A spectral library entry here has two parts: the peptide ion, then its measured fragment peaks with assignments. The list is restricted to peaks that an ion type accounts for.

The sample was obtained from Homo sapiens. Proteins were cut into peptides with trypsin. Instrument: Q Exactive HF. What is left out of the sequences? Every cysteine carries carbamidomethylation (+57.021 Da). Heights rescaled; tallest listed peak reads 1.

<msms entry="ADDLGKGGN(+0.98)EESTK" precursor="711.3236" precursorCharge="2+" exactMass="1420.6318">
<mz_array>129.102 130.087 147.113 186.124 187.072 302.097 335.191 560.779 593.279 618.289 822.358 950.436 989.469 1007.459</mz_array>
<intensity_array>0.602 0.155 0.166 0.126 0.161 1.000 0.134 0.175 0.156 0.197 0.683 0.140 0.126 0.360</intensity_array>
<ion>"y1-H2O" "y1-NH3" "y1" "internal GK" "b2" "b3" "y3" "y11++" "y5" "y12++" "y8" "y9" "y10-H2O" "y10"</ion>
</msms>
Conf.: 98%